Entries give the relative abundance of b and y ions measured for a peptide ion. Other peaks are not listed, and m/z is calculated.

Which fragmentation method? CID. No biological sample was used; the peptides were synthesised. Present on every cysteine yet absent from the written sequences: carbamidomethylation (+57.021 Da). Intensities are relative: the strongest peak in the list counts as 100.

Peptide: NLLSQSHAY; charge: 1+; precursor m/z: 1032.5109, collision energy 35
851.437 / 100 [b8]
780.400 / 26 [b7]
692.300 / 21 [y6]
805.384 / 14 [y7]
390.177 / 8 [y3]
477.209 / 7 [y4]
643.341 / 5 [b6]
918.468 / 4 [y8]
605.268 / 3 [y5]
341.218 / 2 [b3]
556.309 / 2 [b5]
428.250 / 1 [b4]

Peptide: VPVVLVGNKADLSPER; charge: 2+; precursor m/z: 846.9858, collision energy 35
1086.554 / 100 [y10]
601.330 / 56 [y5]
1185.622 / 47 [y11]
1092.641 / 46 [b11]
797.452 / 32 [y15^2+]
1298.706 / 28 [y12]
787.394 / 27 [y7]
508.349 / 25 [b5]
699.391 / 25 [y13^2+]
1029.532 / 20 [y9]
716.357 / 19 [y6]
296.197 / 15 [b3]
1205.725 / 15 [b12]
488.246 / 14 [y4]
607.418 / 12 [b6]
1292.757 / 12 [b13]
748.925 / 10 [y14^2+]
915.489 / 10 [y8]
401.214 / 9 [y3]
649.857 / 9 [y12^2+]
906.577 / 9 [b9]
977.614 / 9 [b10]
1397.775 / 9 [y13]
395.265 / 7 [b4]
593.315 / 7 [y11^2+]
1496.843 / 7 [y14]
1518.853 / 5 [b15]
664.439 / 4 [b7]
759.930 / 4 [b15^2+]
778.482 / 4 [b8]
489.311 / 3 [b10^2+]
695.409 / 3 [b14^2+]
453.792 / 2 [b9^2+]
543.781 / 2 [y10^2+]
603.366 / 2 [b12^2+]

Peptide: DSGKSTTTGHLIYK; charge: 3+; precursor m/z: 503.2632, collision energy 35
778.358 / 100 [b8]
543.265 / 50 [b11^2+]
653.362 / 44 [y12^2+]
599.807 / 37 [b12^2+]
486.723 / 35 [b10^2+]
560.803 / 33 [y10^2+]
475.215 / 27 [b5]
730.425 / 27 [y6]
536.344 / 25 [y4]
681.338 / 23 [b13^2+]
423.260 / 21 [y3]
673.403 / 19 [y5]
310.176 / 17 [y2]
416.240 / 17 [y7^2+]
624.851 / 17 [y11^2+]
337.205 / 15 [y5^2+]
466.764 / 15 [y8^2+]
677.310 / 15 [b7]
418.193 / 12 [b9^2+]
831.472 / 12 [y7]
365.716 / 10 [y6^2+]
696.878 / 10 [y13^2+]
576.262 / 8 [b6]
835.379 / 8 [b9]
147.113 / 6 [y1]
388.183 / 6 [b4]
389.682 / 6 [b8^2+]
517.287 / 6 [y9^2+]
203.066 / 4 [b2]
339.159 / 4 [b7^2+]
932.520 / 2 [y8]

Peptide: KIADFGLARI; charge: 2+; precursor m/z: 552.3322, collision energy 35
862.478 / 100 [y8]
676.414 / 86 [y6]
975.562 / 51 [y9]
428.250 / 42 [b4]
529.346 / 34 [y5]
486.785 / 31 [b9^2+]
791.441 / 25 [y7]
242.186 / 7 [b2]
359.240 / 7 [y3]
575.319 / 7 [b5]
472.324 / 6 [y4]
313.223 / 4 [b3]
745.424 / 4 [b7]
488.285 / 3 [y9^2+]
816.461 / 3 [b8]
288.203 / 2 [y2]
632.340 / 1 [b6]

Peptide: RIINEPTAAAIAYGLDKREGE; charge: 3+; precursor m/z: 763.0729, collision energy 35
903.453 / 100 [y8]
1037.574 / 79 [b10]
618.321 / 77 [y5]
1066.516 / 72 [y9]
483.772 / 52 [b9^2+]
1137.553 / 49 [y10]
519.291 / 47 [b10^2+]
733.348 / 44 [y6]
696.859 / 40 [y13^2+]
626.362 / 34 [b5]
569.280 / 30 [y10^2+]
533.762 / 29 [y9^2+]
966.537 / 27 [b9]
1221.695 / 26 [b12]
575.833 / 21 [b11^2+]
895.500 / 21 [b8]
611.351 / 19 [b12^2+]
721.394 / 19 [b14^2+]
1150.658 / 19 [b11]
846.432 / 18 [y7]
490.226 / 17 [y4]
692.883 / 17 [b13^2+]
831.428 / 17 [y16^2+]
452.230 / 16 [y8^2+]
661.341 / 14 [y12^2+]
625.822 / 13 [y11^2+]
1250.638 / 13 [y11]
732.378 / 12 [y14^2+]
723.415 / 10 [b6]
824.462 / 10 [b7]
1009.513 / 10 [y19^2+]
448.253 / 9 [b8^2+]
835.449 / 9 [b16^2+]
309.664 / 8 [y5^2+]
497.319 / 8 [b4]
977.547 / 6 [b18^2+]
1070.579 / 6 [b20^2+]
1321.675 / 5 [y12]
1384.758 / 5 [b13]
383.277 / 4 [b3]
412.735 / 4 [b7^2+]
899.497 / 4 [b17^2+]
1042.068 / 4 [b19^2+]
1669.891 / 4 [b16]
423.719 / 3 [y7^2+]
782.902 / 3 [y15^2+]
952.971 / 3 [y18^2+]
270.192 / 2 [b2]
777.936 / 2 [b15^2+]
1392.712 / 2 [y13]
1441.780 / 2 [b14]
367.177 / 1 [y6^2+]
1554.864 / 1 [b15]

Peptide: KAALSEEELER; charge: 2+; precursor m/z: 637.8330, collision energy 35
891.405 / 100 [y7]
1146.564 / 67 [y10]
1075.527 / 63 [y9]
1004.490 / 30 [y8]
804.373 / 27 [y6]
675.331 / 21 [y5]
417.246 / 16 [y3]
546.288 / 16 [y4]
384.261 / 14 [b4]
1100.547 / 12 [b10]
858.420 / 10 [b8]
600.335 / 8 [b6]
729.378 / 7 [b7]
271.176 / 4 [b3]
304.162 / 4 [y2]
471.293 / 4 [b5]
971.504 / 4 [b9]
200.139 / 3 [b2]
236.150 / 2 [b5^2+]
486.256 / 2 [b9^2+]
573.786 / 2 [y10^2+]
538.267 / 1 [y9^2+]

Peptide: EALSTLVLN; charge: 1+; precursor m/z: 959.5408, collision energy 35
714.403 / 100 [b7]
827.487 / 90 [b8]
615.335 / 32 [b6]
401.203 / 6 [b4]
559.345 / 6 [y5]
646.377 / 6 [y6]
759.461 / 6 [y7]
502.251 / 5 [b5]
458.297 / 4 [y4]
314.171 / 2 [b3]

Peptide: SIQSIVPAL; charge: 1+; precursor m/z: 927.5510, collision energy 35
628.366 / 100 [b6]
529.298 / 18 [b5]
796.456 / 12 [b8]
399.260 / 8 [y4]
300.192 / 3 [y3]
329.182 / 3 [b3]
725.419 / 2 [b7]
727.435 / 2 [y7]
512.344 / 1 [y5]

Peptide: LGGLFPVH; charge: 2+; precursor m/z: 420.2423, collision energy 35
499.266 / 100 [y4]
363.700 / 50 [y7^2+]
341.218 / 47 [b4]
669.372 / 33 [y6]
352.198 / 30 [y3]
726.393 / 21 [y7]
488.287 / 17 [b5]
228.134 / 14 [b3]
171.113 / 9 [b2]
612.350 / 9 [y5]
335.190 / 8 [y6^2+]
156.077 / 6 [y1]
684.408 / 2 [b7]
585.340 / 1 [b6]

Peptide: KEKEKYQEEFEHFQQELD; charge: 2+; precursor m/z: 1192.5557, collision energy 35
1126.037 / 100 [b17^2+]
1069.495 / 43 [b16^2+]
1004.974 / 24 [b15^2+]
1468.695 / 20 [b11]
1063.542 / 19 [b8]
916.416 / 18 [y7]
940.944 / 14 [b14^2+]
1128.508 / 14 [y17^2+]
1605.754 / 12 [b12]
1339.653 / 10 [b10]
1752.823 / 10 [b13]
934.499 / 7 [b7]
1321.570 / 7 [y10]
1450.612 / 7 [y11]
1741.734 / 7 [y13]
643.377 / 6 [b5]
1045.458 / 6 [y8]
806.441 / 5 [b6]
935.418 / 5 [y14^2+]
1880.881 / 5 [b14]
1869.829 / 4 [y14]
789.839 / 3 [y12^2+]
876.915 / 3 [b13^2+]
386.240 / 2 [b3]
515.282 / 2 [b4]
670.330 / 2 [b10^2+]
779.357 / 2 [y6]
803.381 / 2 [b12^2+]
1578.671 / 2 [y12]
1998.872 / 2 [y15]
632.289 / 1 [y5]

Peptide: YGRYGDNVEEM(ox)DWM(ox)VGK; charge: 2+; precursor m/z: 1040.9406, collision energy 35
1445.564 / 100 [b12]
712.305 / 83 [b6]
636.317 / 50 [y5]
1369.576 / 50 [y11]
1054.459 / 25 [b9]
1183.501 / 25 [b10]
898.380 / 17 [y7]
925.416 / 17 [b8]
967.888 / 17 [b16^2+]
1631.643 / 17 [b13]
826.348 / 8 [b7]
930.898 / 8 [y15^2+]
939.377 / 8 [b15^2+]
1027.422 / 8 [y8]
1778.678 / 8 [b14]

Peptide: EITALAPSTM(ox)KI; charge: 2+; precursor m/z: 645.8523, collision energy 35
692.365 / 100 [y6]
763.402 / 62 [y7]
580.305 / 42 [b11^2+]
581.331 / 41 [y11^2+]
599.340 / 37 [b6]
528.303 / 18 [b5]
876.486 / 16 [y8]
1048.571 / 14 [y10]
947.523 / 13 [y9]
524.789 / 12 [y10^2+]
415.219 / 10 [b4]
1031.508 / 5 [b10]
438.747 / 4 [y8^2+]
595.312 / 4 [y5]
243.134 / 3 [b2]
260.197 / 3 [y2]
344.182 / 3 [b3]
508.280 / 3 [y4]
1159.603 / 3 [b11]
407.232 / 2 [y3]
382.205 / 1 [y7^2+]
696.393 / 1 [b7]